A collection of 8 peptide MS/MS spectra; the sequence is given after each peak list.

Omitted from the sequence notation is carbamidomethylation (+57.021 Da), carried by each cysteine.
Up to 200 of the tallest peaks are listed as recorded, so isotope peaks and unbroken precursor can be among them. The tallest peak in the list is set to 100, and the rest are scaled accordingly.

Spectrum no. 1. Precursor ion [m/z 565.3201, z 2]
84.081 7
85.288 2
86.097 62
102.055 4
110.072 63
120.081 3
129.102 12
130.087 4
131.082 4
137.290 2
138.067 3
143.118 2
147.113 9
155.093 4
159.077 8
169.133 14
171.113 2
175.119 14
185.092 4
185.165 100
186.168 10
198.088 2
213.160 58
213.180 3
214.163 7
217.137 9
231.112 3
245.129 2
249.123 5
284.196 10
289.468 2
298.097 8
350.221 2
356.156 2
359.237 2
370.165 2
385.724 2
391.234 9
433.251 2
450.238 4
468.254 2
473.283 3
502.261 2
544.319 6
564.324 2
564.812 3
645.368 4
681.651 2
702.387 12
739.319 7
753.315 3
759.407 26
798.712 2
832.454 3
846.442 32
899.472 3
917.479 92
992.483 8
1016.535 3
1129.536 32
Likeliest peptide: LVASGGTANAIR
Assignment confidence: firm
Mods: none
Calculated monoisotopic mass: 1128.6251 Da
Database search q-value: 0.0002
Ions assigned: 185.17 [a2] | 917.48 [y10] | 86.10 [immonium L/I] | 213.16 [b2] | 846.44 [y9] | 759.41 [y8] | 175.12 [y1] | 702.39 [y7] | 284.20 [b3] | 186.17 [a2 13C] | 159.08 [int(AS)] | 214.16 [b2 13C] | 544.32 [y5] | 450.24 [y10-H2O 2+] | 131.08 [int(AS-CO)] | 645.37 [y6] | 473.28 [y4] | 899.47 [y10-H2O] | 359.24 [y3] | 171.11 [int(VA)] | 143.12 [int(VA-CO)]

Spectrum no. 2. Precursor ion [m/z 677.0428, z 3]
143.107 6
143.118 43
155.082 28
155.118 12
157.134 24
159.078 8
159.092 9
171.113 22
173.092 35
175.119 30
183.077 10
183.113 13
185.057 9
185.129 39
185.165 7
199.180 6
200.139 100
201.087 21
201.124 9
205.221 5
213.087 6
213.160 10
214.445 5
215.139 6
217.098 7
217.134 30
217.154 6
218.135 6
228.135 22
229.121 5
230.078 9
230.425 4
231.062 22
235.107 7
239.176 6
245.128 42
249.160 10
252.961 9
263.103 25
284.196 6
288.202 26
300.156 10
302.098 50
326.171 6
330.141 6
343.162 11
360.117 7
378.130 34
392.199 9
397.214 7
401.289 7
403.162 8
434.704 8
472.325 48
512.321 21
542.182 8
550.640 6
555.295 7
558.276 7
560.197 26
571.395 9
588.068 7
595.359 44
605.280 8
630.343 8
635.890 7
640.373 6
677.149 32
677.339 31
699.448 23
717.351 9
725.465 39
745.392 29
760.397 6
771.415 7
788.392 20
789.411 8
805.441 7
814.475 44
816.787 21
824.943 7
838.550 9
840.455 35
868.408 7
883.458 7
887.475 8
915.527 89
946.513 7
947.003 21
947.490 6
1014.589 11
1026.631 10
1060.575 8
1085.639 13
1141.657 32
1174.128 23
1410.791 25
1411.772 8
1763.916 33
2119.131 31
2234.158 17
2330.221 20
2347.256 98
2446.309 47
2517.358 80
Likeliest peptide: NIPFFPDLAVTDQVALLR
Assignment confidence: firm
Mods: none
Calculated monoisotopic mass: 2028.1044 Da
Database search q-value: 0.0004
Ions assigned: 200.14 [a2] | 915.53 [y8] | 472.33 [y4] | 814.48 [y7] | 175.12 [y1] | 288.20 [y2] | 1410.79 [y13] | 699.45 [y6] | 228.14 [b2] | 1085.64 [y10] | 1014.59 [y9] | 343.16 [int(DQV)] | 300.16 [int(DLA)] | 571.40 [y5] | 392.20 [int(PFF)] | 401.29 [y3] | 284.20 [int(LAV)] | 326.17 [int(PDL)]

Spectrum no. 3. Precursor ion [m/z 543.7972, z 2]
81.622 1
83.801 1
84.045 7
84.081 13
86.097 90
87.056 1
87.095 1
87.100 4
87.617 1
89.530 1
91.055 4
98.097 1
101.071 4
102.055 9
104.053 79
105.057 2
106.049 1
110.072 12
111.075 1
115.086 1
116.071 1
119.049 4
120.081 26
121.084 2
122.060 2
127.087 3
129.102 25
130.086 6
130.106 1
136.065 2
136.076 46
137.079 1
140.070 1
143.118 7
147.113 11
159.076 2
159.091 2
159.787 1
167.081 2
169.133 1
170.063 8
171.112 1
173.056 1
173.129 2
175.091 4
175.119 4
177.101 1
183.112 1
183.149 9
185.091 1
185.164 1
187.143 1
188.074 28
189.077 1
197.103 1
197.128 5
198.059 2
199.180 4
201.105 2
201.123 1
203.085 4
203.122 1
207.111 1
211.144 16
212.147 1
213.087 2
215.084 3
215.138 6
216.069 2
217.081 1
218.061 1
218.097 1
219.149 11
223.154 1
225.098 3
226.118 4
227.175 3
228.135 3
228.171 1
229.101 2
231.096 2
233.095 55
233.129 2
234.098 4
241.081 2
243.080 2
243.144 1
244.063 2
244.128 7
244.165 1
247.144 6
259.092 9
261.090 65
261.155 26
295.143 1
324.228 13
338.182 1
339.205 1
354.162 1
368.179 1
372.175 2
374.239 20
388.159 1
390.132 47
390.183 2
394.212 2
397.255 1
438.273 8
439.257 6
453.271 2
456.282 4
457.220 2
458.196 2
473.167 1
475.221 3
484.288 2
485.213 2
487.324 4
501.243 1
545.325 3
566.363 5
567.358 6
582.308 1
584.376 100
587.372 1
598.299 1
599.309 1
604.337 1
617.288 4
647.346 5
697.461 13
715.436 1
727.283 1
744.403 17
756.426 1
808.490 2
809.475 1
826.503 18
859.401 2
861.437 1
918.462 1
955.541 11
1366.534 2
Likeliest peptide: MEEIPLLNK
Assignment confidence: firm
Mods: none
Calculated monoisotopic mass: 1085.5791 Da
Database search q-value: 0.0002
Ions assigned: 584.38 [y5] | 86.10 [immonium L/I] | 104.05 [immonium M] | 261.09 [b2] | 233.10 [a2] | 390.13 [b3] | 261.16 [y2] | 129.10 [y1-H2O] | 374.24 [y3] | 826.50 [y7] | 211.14 [int(IP)] | 84.08 [immonium K-NH3] | 697.46 [y6] | 324.23 [int(IPL)] | 955.54 [y8] | 147.11 [y1] | 102.06 [immonium E] | 183.15 [int(IP-CO)] | 259.09 [int(EE)] | 438.27 [int(PLLN)] | 244.13 [y2-NH3] | 84.05 [immonium E-H2O] | 130.09 [y1-NH3] | 487.32 [y4] | 87.10 [immonium L/I 13C] | 234.10 [a2 13C] | 199.18 [int(LL-CO)] | 228.14 [int(LN)] | 227.18 [int(LL)] | 372.18 [int(EEI)] | 241.08 [int(EE-H2O)] | 808.49 [y7-H2O] | 453.27 [int(EIPL)] | 105.06 [immonium M 13C] | 243.08 [b2-H2O] | 231.10 [int(EE-CO)] | 87.06 [immonium N] | 244.17 [y4 2+] | 809.48 [y7-NH3] | 212.15 [int(IP) 13C] | 130.11 [y1-H2O 13C] | 243.14 [y2-H2O]

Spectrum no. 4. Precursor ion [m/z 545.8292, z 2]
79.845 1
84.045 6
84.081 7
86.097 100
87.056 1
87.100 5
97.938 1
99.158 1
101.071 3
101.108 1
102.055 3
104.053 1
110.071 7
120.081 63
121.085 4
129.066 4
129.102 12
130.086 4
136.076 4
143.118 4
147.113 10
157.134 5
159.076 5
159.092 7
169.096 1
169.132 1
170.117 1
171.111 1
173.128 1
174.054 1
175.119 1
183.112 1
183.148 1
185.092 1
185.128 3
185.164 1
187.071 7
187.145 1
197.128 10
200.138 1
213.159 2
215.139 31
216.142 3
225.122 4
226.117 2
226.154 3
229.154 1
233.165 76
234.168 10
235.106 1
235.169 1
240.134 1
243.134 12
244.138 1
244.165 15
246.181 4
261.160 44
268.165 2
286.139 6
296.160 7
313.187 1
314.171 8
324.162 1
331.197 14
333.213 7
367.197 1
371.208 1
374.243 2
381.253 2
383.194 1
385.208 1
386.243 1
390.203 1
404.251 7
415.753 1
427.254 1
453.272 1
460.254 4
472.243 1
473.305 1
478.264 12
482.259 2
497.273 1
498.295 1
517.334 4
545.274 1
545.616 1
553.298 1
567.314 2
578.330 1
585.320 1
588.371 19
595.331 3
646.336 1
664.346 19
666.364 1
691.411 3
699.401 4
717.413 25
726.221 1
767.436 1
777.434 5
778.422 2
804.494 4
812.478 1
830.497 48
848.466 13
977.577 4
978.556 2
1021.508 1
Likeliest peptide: LFLEALASVK
Assignment confidence: firm
Mods: none
Calculated monoisotopic mass: 1089.6434 Da
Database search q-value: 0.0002
Ions assigned: 86.10 [immonium L/I] | 233.17 [a2] | 120.08 [immonium F] | 830.50 [y8] | 261.16 [b2] | 215.14 [int(LE-CO)] | 717.41 [y7] | 588.37 [y6] | 243.13 [int(LE)] | 129.10 [y1-H2O] | 234.17 [a2 13C] | 147.11 [y1] | 314.17 [int(LEA)] | 333.21 [y3] | 296.16 [int(LEA-H2O)] | 404.25 [y4] | 84.08 [immonium K-NH3] | 84.05 [immonium E-H2O] | 159.08 [int(AS)] | 157.13 [int(AL-CO)] | 87.10 [immonium L/I 13C] | 517.33 [y5] | 121.09 [immonium F 13C] | 246.18 [y2] | 225.12 [int(LE-H2O)] | 130.09 [y1-NH3] | 699.40 [y7-H2O] | 185.13 [int(AL)] | 102.06 [immonium E] | 216.14 [int(LE-CO) 13C] | 374.24 [b3] | 415.75 [y8 2+] | 229.15 [y2-NH3] | 385.21 [int(EALA)] | 244.14 [int(LE) 13C] | 390.20 [int(FLE)] | 386.24 [y4-H2O] | 427.25 [int(LEAL)] | 101.11 [immonium K] | 235.17 [a2 13C2]

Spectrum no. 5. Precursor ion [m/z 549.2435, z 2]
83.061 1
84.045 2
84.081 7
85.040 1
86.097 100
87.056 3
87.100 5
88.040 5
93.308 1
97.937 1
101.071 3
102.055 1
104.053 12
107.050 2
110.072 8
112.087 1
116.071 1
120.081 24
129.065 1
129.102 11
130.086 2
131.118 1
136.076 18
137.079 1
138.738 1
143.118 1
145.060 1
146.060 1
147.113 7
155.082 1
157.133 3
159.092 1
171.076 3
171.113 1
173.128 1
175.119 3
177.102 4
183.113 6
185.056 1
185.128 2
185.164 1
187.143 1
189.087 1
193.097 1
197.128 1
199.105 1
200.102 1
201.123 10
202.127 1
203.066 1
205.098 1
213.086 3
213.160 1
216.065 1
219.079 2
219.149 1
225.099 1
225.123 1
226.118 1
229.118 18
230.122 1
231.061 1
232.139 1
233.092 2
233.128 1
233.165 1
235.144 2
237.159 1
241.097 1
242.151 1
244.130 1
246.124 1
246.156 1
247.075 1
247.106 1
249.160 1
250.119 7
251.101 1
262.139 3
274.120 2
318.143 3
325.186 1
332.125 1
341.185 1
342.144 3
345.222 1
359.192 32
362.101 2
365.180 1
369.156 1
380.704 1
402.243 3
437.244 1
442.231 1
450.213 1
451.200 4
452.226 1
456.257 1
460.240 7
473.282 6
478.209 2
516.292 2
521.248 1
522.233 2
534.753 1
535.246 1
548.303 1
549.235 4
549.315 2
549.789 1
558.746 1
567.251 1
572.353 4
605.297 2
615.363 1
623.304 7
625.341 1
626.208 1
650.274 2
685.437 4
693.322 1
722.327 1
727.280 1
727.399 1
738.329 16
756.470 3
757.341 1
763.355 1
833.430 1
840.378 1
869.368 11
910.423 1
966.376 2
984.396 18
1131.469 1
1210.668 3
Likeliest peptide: IDMDYTPDK
Assignment confidence: firm
Mods: none
Calculated monoisotopic mass: 1096.4747 Da
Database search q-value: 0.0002
Ions assigned: 86.10 [immonium L/I] | 359.19 [y3] | 984.40 [y8] | 136.08 [immonium Y] | 229.12 [b2] | 738.33 [y6] | 104.05 [immonium M] | 129.10 [y1-H2O] | 869.37 [y7] | 201.12 [a2] | 623.30 [y5] | 84.08 [immonium K-NH3] | 460.24 [y4] | 147.11 [y1] | 88.04 [immonium D] | 87.10 [immonium L/I 13C] | 262.14 [y2] | 213.09 [int(PD)] | 342.14 [b3-H2O] | 130.09 [y1-NH3] | 605.30 [y5-H2O] | 219.08 [int(DM-CO)] | 362.10 [int(DMD)] | 230.12 [b2 13C] | 247.08 [int(DM)] | 244.13 [y2-H2O] | 341.19 [y3-H2O] | 137.08 [immonium Y 13C] | 442.23 [y4-H2O] | 202.13 [a2 13C]

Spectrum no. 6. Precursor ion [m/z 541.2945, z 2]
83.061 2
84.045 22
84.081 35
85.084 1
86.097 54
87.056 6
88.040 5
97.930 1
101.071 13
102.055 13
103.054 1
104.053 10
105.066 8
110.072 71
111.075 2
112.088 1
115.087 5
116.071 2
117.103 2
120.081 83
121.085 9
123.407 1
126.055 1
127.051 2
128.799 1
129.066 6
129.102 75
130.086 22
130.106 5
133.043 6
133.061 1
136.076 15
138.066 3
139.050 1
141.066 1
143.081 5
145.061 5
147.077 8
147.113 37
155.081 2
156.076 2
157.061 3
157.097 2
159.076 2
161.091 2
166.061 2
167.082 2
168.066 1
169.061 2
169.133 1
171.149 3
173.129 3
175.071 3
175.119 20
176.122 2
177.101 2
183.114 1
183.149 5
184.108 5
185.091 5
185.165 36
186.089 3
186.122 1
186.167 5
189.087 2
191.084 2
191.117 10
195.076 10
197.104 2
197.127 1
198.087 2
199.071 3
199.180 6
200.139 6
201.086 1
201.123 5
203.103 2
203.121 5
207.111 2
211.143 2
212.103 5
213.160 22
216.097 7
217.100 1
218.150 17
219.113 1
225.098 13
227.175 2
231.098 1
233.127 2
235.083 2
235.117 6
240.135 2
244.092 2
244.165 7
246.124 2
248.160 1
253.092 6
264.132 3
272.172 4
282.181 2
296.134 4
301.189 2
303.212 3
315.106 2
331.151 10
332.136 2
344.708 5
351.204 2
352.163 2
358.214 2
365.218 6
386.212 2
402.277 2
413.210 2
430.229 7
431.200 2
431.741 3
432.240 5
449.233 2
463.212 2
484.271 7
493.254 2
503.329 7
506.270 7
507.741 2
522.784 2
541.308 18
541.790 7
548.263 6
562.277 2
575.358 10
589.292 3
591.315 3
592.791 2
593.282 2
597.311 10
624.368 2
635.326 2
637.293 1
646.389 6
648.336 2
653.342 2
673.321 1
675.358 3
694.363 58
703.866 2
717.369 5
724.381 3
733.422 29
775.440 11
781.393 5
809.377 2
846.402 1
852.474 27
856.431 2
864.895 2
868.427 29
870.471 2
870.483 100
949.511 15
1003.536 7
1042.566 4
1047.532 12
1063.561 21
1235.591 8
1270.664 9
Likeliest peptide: NPHSAPLFAK
Assignment confidence: firm
Mods: none
Calculated monoisotopic mass: 1080.5716 Da
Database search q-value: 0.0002
Ions assigned: 870.48 [y8] | 120.08 [immonium F] | 129.10 [y1-H2O] | 110.07 [immonium H] | 86.10 [immonium L/I] | 147.11 [y1] | 84.08 [immonium K-NH3] | 733.42 [y7] | 852.47 [y8-H2O] | 130.09 [y1-NH3] | 218.15 [y2] | 225.10 [int(HS)] | 331.15 [b3-H2O] | 191.12 [int(FA-CO)] | 195.08 [b2-NH3] | 575.36 [y5] | 121.09 [immonium F 13C] | 484.27 [y9 2+] | 646.39 [y6] | 87.06 [a1] | 235.12 [int(PH)] | 365.22 [y3] | 200.14 [y2-H2O] | 212.10 [b2] | 130.11 [y1-H2O 13C] | 184.11 [a2] | 183.15 [int(PL-CO)] | 201.12 [y2-NH3] | 717.37 [b7] | 296.13 [int(HSA)] | 282.18 [int(APL)] | 358.21 [y7-H2O 2+] | 111.08 [immonium H 13C] | 159.08 [int(SA)] | 332.14 [b3-NH3] | 197.10 [int(HS-CO)] | 211.14 [int(PL)] | 219.11 [int(FA)] | 85.08 [immonium K-NH3 13C] | 141.07 [int(SA-H2O)]

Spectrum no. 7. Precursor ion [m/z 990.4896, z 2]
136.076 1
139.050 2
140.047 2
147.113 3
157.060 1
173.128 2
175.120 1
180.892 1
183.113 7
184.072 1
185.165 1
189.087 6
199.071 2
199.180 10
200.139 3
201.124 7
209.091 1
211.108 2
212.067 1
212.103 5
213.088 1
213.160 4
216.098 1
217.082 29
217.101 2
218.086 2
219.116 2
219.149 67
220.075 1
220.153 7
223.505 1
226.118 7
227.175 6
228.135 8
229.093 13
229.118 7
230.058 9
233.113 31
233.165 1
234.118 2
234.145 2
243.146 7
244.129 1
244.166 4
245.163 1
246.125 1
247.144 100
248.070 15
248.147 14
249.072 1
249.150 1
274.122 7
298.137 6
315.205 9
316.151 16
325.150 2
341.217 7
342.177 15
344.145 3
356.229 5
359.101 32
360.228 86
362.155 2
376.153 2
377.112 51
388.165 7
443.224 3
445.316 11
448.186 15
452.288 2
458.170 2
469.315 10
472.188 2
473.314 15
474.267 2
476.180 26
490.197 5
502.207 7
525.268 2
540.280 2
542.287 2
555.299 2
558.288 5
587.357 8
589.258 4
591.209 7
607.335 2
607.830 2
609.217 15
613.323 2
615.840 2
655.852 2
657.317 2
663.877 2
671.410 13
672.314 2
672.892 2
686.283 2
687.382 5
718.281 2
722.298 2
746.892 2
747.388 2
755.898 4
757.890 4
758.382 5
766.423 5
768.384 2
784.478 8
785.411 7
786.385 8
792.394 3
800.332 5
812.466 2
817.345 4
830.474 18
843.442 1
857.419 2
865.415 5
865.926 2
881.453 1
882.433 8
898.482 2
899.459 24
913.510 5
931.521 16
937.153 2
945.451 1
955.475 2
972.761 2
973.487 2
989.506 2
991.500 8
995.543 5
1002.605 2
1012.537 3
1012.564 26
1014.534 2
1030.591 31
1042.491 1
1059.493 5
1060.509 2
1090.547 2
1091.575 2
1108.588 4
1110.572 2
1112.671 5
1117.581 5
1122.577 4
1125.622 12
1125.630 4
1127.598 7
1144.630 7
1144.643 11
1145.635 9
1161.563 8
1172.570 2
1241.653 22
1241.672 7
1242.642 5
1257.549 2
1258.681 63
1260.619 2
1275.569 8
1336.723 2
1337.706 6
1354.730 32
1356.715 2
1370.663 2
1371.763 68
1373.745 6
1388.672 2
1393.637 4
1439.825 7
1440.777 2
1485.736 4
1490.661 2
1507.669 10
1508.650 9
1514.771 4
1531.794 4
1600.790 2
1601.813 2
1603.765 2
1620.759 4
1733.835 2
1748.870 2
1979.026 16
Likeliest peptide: FVLINKDTVNNLCSEVD
Assignment confidence: firm
Mods: only the fixed ones
Calculated monoisotopic mass: 1978.9670 Da
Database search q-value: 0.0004
Ions assigned: 247.14 [b2] | 360.23 [b3] | 1371.76 [b12] | 219.15 [a2] | 1258.68 [b11] | 377.11 [int(CSE)] | 1354.73 [b12-NH3] | 359.10 [int(CSE-H2O)] | 233.11 [y2] | 1030.59 [b9] | 217.08 [int(DT)] | 476.18 [int(CSEV)] | 1241.65 [b11-NH3] | 830.47 [b7] | 316.15 [int(DTV)] | 931.52 [b8] | 248.07 [int(CS)] | 609.22 [y5] | 473.31 [b4] | 342.18 [int(NNL)] | 248.15 [b2 13C] | 229.09 [int(NN)] | 445.32 [a4] | 1507.67 [y13] | 469.32 [int(LINK)] | 199.18 [int(LI-CO)] | 1145.64 [b10 13C] | 230.06 [int(CS-H2O)] | 587.36 [b5] | 228.14 [int(IN)] | 1127.60 [b10-NH3] | 243.15 [int(NK)] | 502.21 [int(NNLC)] | 201.12 [int(TV)] | 274.12 [int(LC)] | 220.15 [a2 13C] | 341.22 [int(LIN)] | 229.12 [int(EV)] | 183.11 [int(TV-H2O)] | 591.21 [y5-H2O] | 388.17 [int(NLC)] | 1144.63 [b10] | 189.09 [int(DT-CO)] | 298.14 [int(DTV-H2O)] | 227.18 [int(LI)] | 913.51 [b8-H2O] | 490.20 [int(LCSE)] | 356.23 [int(INK)] | 1393.64 [y12] | 757.89 [b13-NH3 2+] | 1620.76 [y14] | 1531.79 [b13] | 1514.77 [b13-NH3] | 213.16 [int(VL)] | 344.15 [y3-H2O] | 200.14 [int(IN-CO)] | 362.16 [y3] | 1733.84 [y15] | 211.11 [int(EV-H2O)] | 1601.81 [b14-NH3] | 812.47 [b7-H2O] | 722.30 [y6] | 218.09 [int(DT) 13C] | 199.07 [int(DT-H2O)] | 234.12 [y2 13C] | 173.13 [int(TV-CO)] | 185.17 [int(VL-CO)] | 220.08 [int(CS-CO)] | 249.15 [b2 13C2] | 246.13 [int(LC-CO)] | 244.13 [int(KD)] | 249.07 [int(CS) 13C]

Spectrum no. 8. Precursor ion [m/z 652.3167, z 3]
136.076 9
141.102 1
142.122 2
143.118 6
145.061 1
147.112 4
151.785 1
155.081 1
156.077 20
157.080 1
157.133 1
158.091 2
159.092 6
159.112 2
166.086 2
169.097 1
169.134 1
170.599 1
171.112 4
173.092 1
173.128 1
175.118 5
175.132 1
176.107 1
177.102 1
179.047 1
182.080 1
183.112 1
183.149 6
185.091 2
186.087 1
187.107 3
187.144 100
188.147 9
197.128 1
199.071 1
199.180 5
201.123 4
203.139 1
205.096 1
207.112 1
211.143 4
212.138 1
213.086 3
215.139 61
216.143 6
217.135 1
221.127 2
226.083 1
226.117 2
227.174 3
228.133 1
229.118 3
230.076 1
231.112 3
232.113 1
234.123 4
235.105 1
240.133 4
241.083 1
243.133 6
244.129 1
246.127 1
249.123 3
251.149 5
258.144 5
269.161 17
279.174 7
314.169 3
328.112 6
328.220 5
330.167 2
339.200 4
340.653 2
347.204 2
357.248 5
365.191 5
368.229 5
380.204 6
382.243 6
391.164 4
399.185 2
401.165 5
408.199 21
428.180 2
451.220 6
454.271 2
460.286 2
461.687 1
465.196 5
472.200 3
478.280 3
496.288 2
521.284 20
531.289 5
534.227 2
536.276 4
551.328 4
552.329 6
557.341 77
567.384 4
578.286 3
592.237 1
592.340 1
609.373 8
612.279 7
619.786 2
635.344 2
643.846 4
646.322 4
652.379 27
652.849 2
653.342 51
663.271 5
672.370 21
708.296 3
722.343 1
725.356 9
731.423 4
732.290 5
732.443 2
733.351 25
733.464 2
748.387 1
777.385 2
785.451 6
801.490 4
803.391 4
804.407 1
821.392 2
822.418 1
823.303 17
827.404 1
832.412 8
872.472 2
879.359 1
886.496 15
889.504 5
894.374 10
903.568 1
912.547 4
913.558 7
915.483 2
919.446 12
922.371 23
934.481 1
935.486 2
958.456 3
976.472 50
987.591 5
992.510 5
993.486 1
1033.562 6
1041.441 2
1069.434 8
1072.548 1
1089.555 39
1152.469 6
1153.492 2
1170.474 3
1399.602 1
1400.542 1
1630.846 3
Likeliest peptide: DFRDECVFTIDPLTAR
Assignment confidence: firm
Mods: only the fixed ones
Calculated monoisotopic mass: 1953.9255 Da
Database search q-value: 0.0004
Ions assigned: 557.34 [y5] | 922.37 [b7] | 672.37 [y6] | 823.30 [b6] | 886.50 [y8] | 894.37 [a7] | 1069.43 [b8] | 279.17 [y5 2+] | 785.45 [y7] | 1033.56 [y9] | 1152.47 [b9-H2O] | 175.12 [y1] | 663.27 [b5] | 1170.47 [b9] | 347.20 [y3] | 330.17 [int(TID)] | 534.23 [b4] | 460.29 [y4] | 1041.44 [a8] | 158.09 [y1-NH3] | 461.69 [b7 2+] | 235.11 [a2]

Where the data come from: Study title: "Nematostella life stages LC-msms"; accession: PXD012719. Biological source: Nematostella vectensis. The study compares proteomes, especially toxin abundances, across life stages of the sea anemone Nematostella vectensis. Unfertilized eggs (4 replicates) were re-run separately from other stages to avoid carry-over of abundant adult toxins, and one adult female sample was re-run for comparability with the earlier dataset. enzyme=trypsin. The spectra were recorded on Q Exactive. Note that fragments of known charge are reported as if singly charged.